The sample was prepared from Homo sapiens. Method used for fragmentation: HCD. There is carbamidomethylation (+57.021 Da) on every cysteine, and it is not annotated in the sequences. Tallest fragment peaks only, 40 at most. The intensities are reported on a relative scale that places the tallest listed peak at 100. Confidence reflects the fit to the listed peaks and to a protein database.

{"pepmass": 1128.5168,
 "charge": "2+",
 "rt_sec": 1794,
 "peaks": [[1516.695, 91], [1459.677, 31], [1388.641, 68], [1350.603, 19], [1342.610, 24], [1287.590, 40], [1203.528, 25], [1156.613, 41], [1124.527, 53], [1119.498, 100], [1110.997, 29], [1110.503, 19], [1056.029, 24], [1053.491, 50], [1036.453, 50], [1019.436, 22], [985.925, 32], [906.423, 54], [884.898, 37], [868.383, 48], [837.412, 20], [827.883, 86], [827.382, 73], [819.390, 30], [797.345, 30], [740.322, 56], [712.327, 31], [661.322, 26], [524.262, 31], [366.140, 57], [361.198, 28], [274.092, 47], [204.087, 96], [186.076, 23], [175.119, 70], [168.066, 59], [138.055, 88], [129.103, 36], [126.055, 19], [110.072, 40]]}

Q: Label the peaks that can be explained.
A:
| m/z | ion |
|---|---|
| 175.12 | y1 +R |
| 361.20 | y2 +W |
| 524.26 | y3 +Y |
| 661.32 | y4 +H |
| 819.39 | y6 +GT |
| 906.42 | y7 +S |
| 1053.49 | y8 +F |
| 1124.53 | y9 +A |
| 1287.59 | y10 +Y |
| 1388.64 | y11 +T |
| 1459.68 | y12 +A |
| 1516.70 | y13 +G |
| 827.38 | y14^2 +H |
| 884.90 | y15^2 +N[+0.9840] |
| 985.93 | y17^2 +SD |
| 1036.45 | y18^2 +T |
| 740.32 | b7 |
| 797.35 | b8 +G |
| 868.38 | b9 +A |
| 1203.53 | b12 +TYA |
| 1350.60 | b13 +F |
| 712.33 | a7 |
| 1119.50 | precursor-H2O^2 |
| 110.07 | immonium H |
| 827.88 | y14^2 M+1 |

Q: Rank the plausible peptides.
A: {"ALTSDN[+0.9840]HGATYAFSGTHYWR": 0.99}

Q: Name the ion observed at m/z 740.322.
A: The identity of the m/z 740.322 peak is b7: the first 7 residues (ALTSDNH), charge 1+.

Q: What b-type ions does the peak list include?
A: b7, b8, b9, b12 and b13.